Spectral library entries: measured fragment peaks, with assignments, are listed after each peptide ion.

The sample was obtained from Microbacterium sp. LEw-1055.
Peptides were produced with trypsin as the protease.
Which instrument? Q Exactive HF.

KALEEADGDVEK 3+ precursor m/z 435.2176
m/z 98.985 (I 58)
m/z 102.055 (I 82) immonium E
m/z 129.102 (I 100) y1-H2O
m/z 130.086 (I 20) y1-NH3
m/z 147.112 (I 34) y1
m/z 157.083 (I 82)
m/z 213.812 (I 32)
m/z 240.134 (I 26)
m/z 258.144 (I 74) y2-H2O
m/z 276.156 (I 23) y2
m/z 288.084 (I 35) internal DGD
m/z 313.224 (I 23) b3
m/z 375.223 (I 62) y3
m/z 424.252 (I 18) b4-H2O
m/z 547.273 (I 23) y5
m/z 662.291 (I 18) y6
Estimated confidence: firm

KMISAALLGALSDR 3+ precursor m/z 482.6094
m/z 101.071 (I 7)
m/z 112.087 (I 7) immonium R-NH3
m/z 129.102 (I 6)
m/z 157.133 (I 11)
m/z 158.092 (I 8) y1-NH3
m/z 175.119 (I 71) y1
m/z 302.524 (I 16)
m/z 343.197 (I 9) internal ISAA
m/z 360.147 (I 7) y3-NH3
m/z 377.176 (I 43) y3
m/z 490.262 (I 32) y4
m/z 531.298 (I 7) b5
m/z 561.297 (I 7) y5
m/z 574.328 (I 7)
m/z 602.334 (I 37) b6
m/z 618.322 (I 100) y6
m/z 715.416 (I 26) b7
m/z 731.404 (I 19) y7
Estimated confidence: good